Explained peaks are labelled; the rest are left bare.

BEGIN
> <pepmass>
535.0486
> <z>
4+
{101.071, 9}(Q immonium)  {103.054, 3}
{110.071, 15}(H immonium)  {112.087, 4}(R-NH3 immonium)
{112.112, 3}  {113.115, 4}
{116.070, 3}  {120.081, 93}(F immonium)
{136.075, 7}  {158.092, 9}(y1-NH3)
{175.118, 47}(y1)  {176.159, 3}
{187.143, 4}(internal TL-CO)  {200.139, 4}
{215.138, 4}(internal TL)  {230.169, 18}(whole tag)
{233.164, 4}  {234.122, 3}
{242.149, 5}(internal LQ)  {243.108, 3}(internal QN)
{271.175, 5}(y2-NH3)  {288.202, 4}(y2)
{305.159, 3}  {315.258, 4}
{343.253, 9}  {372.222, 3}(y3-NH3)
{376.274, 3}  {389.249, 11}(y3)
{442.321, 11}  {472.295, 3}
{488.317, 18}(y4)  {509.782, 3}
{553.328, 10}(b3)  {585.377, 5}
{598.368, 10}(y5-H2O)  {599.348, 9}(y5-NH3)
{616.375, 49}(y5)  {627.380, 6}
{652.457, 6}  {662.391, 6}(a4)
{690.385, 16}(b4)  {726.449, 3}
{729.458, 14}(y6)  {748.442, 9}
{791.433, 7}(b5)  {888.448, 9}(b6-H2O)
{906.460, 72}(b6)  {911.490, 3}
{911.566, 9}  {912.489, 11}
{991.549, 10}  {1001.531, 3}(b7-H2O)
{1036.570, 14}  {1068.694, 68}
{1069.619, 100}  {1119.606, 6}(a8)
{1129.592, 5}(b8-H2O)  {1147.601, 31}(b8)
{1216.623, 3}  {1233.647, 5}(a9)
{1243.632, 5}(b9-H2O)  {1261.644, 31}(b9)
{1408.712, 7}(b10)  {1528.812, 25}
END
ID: [+229.1629]-HSVHTDLQNFIQVTLR (0.99)
Molecular formula: C92[13C]4H154N27[15N]O27; Calculated monoisotopic mass: 2136.1643 Da; Precursor mass error: +0.5 ppm; Matched intensity: 61%; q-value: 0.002; Species: Nematostella vectensis; Observed mass: 2136.165 Da; Residues whose order the peaks leave open: H1-V3, L7-Q8

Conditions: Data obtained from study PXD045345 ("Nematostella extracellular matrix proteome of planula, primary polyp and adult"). The sample was prepared from Nematostella vectensis. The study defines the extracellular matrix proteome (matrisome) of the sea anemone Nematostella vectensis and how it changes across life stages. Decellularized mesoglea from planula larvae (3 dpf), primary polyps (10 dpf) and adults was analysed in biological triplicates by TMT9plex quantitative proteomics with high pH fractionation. Recorded for this sample: material: decellularized mesoglea (extracellular matrix). Digestion enzyme: trypsin. The mass spectrometer was Q Exactive.